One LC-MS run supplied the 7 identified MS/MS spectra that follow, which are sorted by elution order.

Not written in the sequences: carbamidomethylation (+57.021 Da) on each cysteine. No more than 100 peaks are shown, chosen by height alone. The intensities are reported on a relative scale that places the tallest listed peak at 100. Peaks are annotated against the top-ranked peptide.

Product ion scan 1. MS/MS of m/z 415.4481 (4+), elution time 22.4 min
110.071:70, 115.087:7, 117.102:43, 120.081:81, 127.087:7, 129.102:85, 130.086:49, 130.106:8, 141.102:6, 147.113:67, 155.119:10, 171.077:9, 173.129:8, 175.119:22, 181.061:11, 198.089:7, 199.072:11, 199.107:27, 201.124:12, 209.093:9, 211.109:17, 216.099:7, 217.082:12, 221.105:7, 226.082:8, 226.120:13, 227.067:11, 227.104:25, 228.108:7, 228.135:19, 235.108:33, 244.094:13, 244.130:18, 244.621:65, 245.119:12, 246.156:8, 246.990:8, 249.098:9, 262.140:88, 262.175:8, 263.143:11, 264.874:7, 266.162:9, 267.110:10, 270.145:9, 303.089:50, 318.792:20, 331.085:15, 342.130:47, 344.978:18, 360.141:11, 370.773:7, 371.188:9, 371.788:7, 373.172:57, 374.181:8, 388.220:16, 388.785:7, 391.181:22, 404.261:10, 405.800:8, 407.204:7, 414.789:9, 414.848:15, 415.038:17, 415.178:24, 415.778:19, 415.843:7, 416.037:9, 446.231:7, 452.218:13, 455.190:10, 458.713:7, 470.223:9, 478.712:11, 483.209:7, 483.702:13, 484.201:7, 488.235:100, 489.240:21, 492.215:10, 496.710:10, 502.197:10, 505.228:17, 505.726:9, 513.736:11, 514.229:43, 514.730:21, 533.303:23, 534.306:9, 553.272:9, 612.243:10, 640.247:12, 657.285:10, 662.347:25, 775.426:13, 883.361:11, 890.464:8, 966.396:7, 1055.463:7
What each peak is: [(147.113, "y1+"), (262.140, "y2+"), (391.181, "y3+"), (488.235, "y4+"), (244.621, "y4++"), (452.218, "y8++"), (228.135, "b2+"), (129.102, "y1-H2O+"), (130.086, "y1-NH3+"), (244.130, "y2-H2O+"), (373.172, "y3-H2O+"), (470.223, "y4-H2O+"), (211.109, "b2-NH3+"), (270.145, "internal TAP"), (342.130, "internal PED"), (110.071, "immonium H"), (120.081, "immonium F"), (130.106, "y1-H2O+ isotope"), (263.143, "y2+ isotope"), (489.240, "y4+ isotope")]
Suggested sequence: VQDFEHKDTAPEDK (0.99)
Calculated monoisotopic mass: 1657.7584 Da
Cleavages seen: 6 of 13

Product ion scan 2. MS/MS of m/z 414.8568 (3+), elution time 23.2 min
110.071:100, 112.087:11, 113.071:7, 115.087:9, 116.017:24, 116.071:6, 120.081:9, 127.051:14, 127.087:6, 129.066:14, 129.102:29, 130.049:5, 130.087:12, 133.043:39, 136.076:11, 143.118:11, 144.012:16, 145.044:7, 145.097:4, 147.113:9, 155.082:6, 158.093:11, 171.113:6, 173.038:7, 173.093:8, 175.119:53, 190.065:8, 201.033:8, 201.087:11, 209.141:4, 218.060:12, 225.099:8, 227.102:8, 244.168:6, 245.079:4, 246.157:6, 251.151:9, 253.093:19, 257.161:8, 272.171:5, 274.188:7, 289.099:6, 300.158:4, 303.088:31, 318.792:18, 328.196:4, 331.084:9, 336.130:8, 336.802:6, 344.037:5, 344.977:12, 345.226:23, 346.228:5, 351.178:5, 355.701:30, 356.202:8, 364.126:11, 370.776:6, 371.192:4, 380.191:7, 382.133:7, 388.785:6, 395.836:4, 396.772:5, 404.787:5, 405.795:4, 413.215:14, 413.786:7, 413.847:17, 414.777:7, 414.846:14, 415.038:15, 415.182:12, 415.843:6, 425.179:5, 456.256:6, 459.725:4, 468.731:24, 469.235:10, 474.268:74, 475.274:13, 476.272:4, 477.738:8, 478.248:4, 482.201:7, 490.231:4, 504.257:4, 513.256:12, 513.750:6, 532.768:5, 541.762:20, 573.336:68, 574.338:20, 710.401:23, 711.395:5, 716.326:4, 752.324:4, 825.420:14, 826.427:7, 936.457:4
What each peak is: [(175.119, "y1+"), (274.188, "y2+"), (345.226, "y3+"), (474.268, "y4+"), (573.336, "y5+"), (710.401, "y6+"), (355.701, "y6++"), (825.420, "y7+"), (413.215, "y7++"), (477.738, "y8++"), (513.256, "y9++"), (541.762, "y10++"), (218.060, "b2+"), (289.099, "b3+"), (158.093, "y1-NH3+"), (257.161, "y2-NH3+"), (328.196, "y3-NH3+"), (456.256, "y4-H2O+"), (936.457, "y8-H2O+"), (468.731, "y8-H2O++"), (504.257, "y9-H2O++"), (532.768, "y10-H2O++"), (133.043, "a1+"), (190.065, "a2+"), (129.066, "internal GA"), (143.118, "internal AV-CO"), (171.113, "internal AV"), (173.093, "internal AE-CO"), (201.087, "internal AE"), (225.099, "internal DH-CO"), (245.079, "internal ED"), (253.093, "internal DH"), (300.158, "internal VEA"), (110.071, "immonium H"), (112.087, "immonium R-NH3"), (346.228, "y3+ isotope"), (356.202, "y6++ isotope"), (469.235, "y8-H2O++ isotope"), (475.274, "y4+ isotope"), (574.338, "y5+ isotope"), (826.427, "y7+ isotope")]
Suggested sequence: CGAEDHVEAVR (0.99)
Calculated monoisotopic mass: 1241.5459 Da
Cleavages seen: 10 of 10

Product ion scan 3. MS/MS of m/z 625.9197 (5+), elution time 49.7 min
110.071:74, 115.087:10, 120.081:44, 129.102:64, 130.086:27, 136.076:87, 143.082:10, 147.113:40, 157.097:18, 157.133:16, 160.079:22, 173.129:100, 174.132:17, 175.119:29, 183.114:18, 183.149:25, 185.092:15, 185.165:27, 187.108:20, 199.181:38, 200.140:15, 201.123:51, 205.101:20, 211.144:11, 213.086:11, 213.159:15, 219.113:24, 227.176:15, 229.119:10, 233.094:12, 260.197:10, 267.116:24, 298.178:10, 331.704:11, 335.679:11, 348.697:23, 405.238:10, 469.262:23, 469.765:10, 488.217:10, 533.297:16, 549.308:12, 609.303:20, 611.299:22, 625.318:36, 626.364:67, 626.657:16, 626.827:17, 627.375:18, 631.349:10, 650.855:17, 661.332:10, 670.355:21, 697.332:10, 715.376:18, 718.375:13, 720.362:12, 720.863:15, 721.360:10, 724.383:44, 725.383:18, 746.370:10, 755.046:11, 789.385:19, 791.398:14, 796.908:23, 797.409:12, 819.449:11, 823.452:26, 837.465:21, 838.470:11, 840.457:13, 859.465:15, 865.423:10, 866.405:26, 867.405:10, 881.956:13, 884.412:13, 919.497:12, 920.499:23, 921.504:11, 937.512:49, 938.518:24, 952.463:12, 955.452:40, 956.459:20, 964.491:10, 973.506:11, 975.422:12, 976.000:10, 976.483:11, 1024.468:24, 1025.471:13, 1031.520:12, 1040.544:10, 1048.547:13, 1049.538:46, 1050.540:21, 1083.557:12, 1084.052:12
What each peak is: [(147.113, "y1+"), (533.297, "y5+"), (670.355, "y6+"), (335.679, "y6++"), (840.457, "y8+"), (937.512, "y9+"), (469.262, "y9++"), (227.176, "b2+"), (611.299, "b5+"), (724.383, "b6+"), (837.465, "b7+"), (129.102, "y1-H2O+"), (130.086, "y1-NH3+"), (919.497, "y9-H2O+"), (819.449, "b7-H2O+"), (199.181, "a2+"), (110.071, "immonium H"), (120.081, "immonium F"), (469.765, "y9++ isotope"), (725.383, "b6+ isotope"), (838.470, "b7+ isotope"), (938.518, "y9+ isotope")]
Suggested sequence: LLSHCLLVTMANHHPSEFTPAVHASLDK (0.90)
Calculated monoisotopic mass: 3124.5586 Da
Cleavages seen: 9 of 27

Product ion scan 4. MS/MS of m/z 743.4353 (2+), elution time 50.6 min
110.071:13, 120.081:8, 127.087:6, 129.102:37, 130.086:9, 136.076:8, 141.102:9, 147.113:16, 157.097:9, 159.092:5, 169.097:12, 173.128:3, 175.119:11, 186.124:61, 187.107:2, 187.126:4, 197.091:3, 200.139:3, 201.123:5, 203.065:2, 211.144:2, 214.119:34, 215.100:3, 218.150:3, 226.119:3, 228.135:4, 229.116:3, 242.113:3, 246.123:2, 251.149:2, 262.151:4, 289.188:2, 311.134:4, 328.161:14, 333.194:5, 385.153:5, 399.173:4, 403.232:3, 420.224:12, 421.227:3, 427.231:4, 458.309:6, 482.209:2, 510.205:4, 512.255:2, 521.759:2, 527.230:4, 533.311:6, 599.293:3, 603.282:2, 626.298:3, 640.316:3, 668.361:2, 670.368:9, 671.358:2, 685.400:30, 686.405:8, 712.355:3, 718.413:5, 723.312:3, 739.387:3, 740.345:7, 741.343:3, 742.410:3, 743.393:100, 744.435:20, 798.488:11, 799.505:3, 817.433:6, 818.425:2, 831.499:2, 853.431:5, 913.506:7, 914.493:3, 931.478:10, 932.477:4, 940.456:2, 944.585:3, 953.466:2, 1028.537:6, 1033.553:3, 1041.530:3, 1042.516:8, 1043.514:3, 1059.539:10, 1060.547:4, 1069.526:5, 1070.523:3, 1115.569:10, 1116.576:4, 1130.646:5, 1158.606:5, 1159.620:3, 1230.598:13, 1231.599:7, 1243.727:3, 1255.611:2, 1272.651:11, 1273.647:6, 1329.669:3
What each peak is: [(147.113, "y1+"), (218.150, "y2+"), (289.188, "y3+"), (403.232, "y4+"), (718.413, "y7+"), (831.499, "y8+"), (944.585, "y9+"), (1130.646, "y11+"), (1243.727, "y12+"), (129.102, "y1-H2O+"), (130.086, "y1-NH3+"), (200.139, "y2-H2O+"), (201.123, "y2-NH3+"), (226.119, "b2-NH3+"), (533.311, "b10-H2O++")]
Suggested sequence: KNLGELITTLNAAK (0.90)
Calculated monoisotopic mass: 1484.8562 Da
Cleavages seen: 9 of 13

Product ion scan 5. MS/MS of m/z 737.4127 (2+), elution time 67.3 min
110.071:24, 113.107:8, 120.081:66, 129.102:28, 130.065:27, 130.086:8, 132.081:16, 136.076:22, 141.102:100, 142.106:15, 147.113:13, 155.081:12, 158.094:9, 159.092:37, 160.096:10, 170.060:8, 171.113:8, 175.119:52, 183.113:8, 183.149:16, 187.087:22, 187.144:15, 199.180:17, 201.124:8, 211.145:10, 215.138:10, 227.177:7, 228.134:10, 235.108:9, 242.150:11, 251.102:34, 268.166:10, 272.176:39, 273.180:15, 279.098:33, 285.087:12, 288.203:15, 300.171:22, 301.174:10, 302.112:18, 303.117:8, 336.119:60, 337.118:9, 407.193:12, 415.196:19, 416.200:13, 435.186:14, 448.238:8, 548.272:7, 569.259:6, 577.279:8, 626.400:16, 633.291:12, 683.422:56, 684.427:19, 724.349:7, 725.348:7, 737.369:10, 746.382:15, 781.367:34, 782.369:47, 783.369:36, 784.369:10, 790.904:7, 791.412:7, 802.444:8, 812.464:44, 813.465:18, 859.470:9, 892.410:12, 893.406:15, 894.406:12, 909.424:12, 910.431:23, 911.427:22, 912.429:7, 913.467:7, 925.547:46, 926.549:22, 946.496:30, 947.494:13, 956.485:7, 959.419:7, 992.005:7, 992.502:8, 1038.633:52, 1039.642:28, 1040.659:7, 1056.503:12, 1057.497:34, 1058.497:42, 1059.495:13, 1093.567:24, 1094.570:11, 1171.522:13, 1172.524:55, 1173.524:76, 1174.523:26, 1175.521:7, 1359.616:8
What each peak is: [(175.119, "y1+"), (633.291, "y5+"), (746.382, "y6+"), (859.470, "y7+"), (946.496, "y8+"), (1093.567, "y9+"), (171.113, "b2+"), (268.166, "b3+"), (158.094, "y1-NH3+"), (120.081, "immonium F"), (947.494, "y8+ isotope"), (1094.570, "y9+ isotope")]
Suggested sequence: LGPLFSLLSENQR (0.90)
Calculated monoisotopic mass: 1472.7987 Da
Cleavages seen: 8 of 12
Likely co-fragmented peptide: DYGVLLEGPGLALR (2+, m/z 736.91): b2+ 279.098, y2+ 288.203, b3+ 336.119, b4+ 435.186, b5+ 548.272, y6+ 626.400, y7+ 683.422, y8+ 812.464, y9+ 925.547, y10+ 1038.633

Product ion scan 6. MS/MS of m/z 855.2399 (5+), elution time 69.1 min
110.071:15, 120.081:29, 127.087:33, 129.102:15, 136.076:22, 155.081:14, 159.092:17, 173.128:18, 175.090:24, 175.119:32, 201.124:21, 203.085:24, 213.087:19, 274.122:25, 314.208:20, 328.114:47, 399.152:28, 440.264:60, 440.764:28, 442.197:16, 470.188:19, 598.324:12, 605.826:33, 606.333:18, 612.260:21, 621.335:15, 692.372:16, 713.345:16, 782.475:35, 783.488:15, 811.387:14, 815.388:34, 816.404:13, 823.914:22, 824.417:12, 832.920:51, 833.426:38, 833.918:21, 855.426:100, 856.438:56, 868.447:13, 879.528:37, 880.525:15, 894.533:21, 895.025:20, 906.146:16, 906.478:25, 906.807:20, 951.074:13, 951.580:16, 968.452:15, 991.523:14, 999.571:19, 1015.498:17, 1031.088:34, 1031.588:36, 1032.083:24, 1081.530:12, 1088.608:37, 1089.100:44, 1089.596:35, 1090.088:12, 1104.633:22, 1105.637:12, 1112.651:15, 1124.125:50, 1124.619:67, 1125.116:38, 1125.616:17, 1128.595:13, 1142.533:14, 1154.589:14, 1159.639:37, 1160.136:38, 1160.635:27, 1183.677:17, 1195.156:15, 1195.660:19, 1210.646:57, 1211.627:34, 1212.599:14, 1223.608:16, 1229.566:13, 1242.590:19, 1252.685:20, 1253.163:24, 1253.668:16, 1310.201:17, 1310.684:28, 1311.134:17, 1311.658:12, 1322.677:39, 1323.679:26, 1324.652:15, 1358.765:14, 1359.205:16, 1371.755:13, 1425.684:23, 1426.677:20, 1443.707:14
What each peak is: [(175.119, "y1+"), (782.475, "y6+"), (879.528, "y7+"), (440.264, "y7++"), (1104.633, "y10+"), (894.533, "y16++"), (951.074, "y17++"), (1031.088, "y18++"), (1088.608, "y19++"), (1124.125, "y20++"), (1159.639, "y21++"), (1195.156, "y22++"), (1252.685, "y23++"), (1310.201, "y24++"), (906.146, "y25+++"), (1154.589, "y32+++"), (203.085, "b2+"), (274.122, "b3+"), (811.387, "b8+"), (1142.533, "b11+"), (1229.566, "b12+"), (1443.707, "b14+"), (1324.652, "b13-H2O+"), (1425.684, "b14-H2O+"), (713.345, "b14-H2O++"), (175.090, "a2+"), (127.087, "internal PG-CO"), (155.081, "internal PG"), (173.128, "internal SL-CO"), (201.124, "internal SL"), (213.087, "internal PD"), (328.114, "internal PDD"), (399.152, "internal PDDA"), (470.188, "internal PDDAA"), (110.071, "immonium H"), (120.081, "immonium F"), (136.076, "immonium Y"), (440.764, "y7++ isotope"), (880.525, "y7+ isotope"), (906.478, "y25+++ isotope"), (906.807, "y25+++ 2nd isotope"), (951.580, "y17++ isotope"), (1031.588, "y18++ isotope"), (1032.083, "y18++ 2nd isotope"), (1089.100, "y19++ isotope"), (1089.596, "y19++ 2nd isotope"), (1105.637, "y10+ isotope"), (1124.619, "y20++ isotope"), (1125.116, "y20++ 2nd isotope"), (1125.616, "y20++ 3rd isotope"), (1160.136, "y21++ isotope"), (1160.635, "y21++ 2nd isotope"), (1195.660, "y22++ isotope"), (1426.677, "b14-H2O+ isotope")]
Suggested sequence: AMAALTDHPYASLTLPDDAAADCLFLRPGLPGAPPFLLHR (0.99)
Calculated monoisotopic mass: 4271.1660 Da
Cleavages seen: 20 of 39

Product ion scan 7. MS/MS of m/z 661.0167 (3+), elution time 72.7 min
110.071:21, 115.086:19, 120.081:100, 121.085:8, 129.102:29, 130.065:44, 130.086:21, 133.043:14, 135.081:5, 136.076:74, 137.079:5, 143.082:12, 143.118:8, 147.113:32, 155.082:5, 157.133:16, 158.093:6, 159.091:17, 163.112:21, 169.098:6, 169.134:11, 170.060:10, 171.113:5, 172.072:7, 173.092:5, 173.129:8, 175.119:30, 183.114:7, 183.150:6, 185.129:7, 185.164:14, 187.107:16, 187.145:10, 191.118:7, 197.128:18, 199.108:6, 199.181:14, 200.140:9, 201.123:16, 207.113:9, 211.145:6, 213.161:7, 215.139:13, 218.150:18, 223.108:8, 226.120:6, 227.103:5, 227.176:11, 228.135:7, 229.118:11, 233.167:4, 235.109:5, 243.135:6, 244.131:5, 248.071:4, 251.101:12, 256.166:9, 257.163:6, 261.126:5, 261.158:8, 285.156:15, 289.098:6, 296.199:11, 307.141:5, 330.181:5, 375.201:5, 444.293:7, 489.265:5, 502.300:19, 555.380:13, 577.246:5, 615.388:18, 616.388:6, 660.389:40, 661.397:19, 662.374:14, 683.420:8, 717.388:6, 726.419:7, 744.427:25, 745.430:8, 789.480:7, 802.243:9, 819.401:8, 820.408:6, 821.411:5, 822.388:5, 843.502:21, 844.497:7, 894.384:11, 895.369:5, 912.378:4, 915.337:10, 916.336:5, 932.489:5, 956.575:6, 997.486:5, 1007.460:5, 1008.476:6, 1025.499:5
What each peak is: [(147.113, "y1+"), (218.150, "y2+"), (502.300, "y5+"), (615.388, "y6+"), (744.427, "y7+"), (843.502, "y8+"), (956.575, "y9+"), (235.109, "b2+"), (912.378, "b8+"), (129.102, "y1-H2O+"), (130.086, "y1-NH3+"), (200.140, "y2-H2O+"), (201.123, "y2-NH3+"), (726.419, "y7-H2O+"), (330.181, "b3-H2O+"), (577.246, "b5-H2O+"), (1007.460, "b9-H2O+"), (207.113, "a2+"), (285.156, "internal LGN"), (120.081, "immonium F"), (133.043, "immonium C(cam)"), (121.085, "immonium F isotope"), (616.388, "y6+ isotope"), (745.430, "y7+ isotope")]
Suggested sequence: FSLSCSETLLVELGNIAK (0.99)
Calculated monoisotopic mass: 1980.0238 Da
Cleavages seen: 9 of 17

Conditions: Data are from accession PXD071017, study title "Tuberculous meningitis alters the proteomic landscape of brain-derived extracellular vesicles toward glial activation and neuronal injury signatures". Organism of origin: Oryctolagus cuniculus. The sample: material: brain-derived extracellular vesicles. The protein sample was treated with trypsin for digestion. MS used: Orbitrap Exploris 240.